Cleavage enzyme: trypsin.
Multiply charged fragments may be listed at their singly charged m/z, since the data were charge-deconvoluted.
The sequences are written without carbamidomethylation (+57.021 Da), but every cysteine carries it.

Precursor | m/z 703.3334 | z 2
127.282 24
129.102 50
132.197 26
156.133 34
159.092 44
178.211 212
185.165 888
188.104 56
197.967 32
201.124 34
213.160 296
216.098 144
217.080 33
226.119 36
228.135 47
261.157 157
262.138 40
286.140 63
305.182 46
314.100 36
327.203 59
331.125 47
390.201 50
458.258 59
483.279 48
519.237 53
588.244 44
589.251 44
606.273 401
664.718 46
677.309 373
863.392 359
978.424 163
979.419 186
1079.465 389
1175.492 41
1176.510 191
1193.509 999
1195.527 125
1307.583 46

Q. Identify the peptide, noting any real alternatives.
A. VINTDWASEENK (99%)

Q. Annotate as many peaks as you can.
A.
y1-H2O	129.102
imm. W	159.092
a2	185.165
internal NT-CO	188.104
b2	213.160
internal NT	216.098
internal TD	217.080
internal IN	228.135
y2	261.157
b3	327.203
internal NTD	331.125
y3	390.201
y4	519.237
y5-NH3	589.251
y5	606.273
y6	677.309
y7	863.392
y8	978.424
y8 isotope	979.419
y9	1079.465
y10-H2O	1175.492
y10	1193.509

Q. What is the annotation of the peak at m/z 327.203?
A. The peak at m/z 327.203 is b3: the first 3 residues (VIN), charge 1+.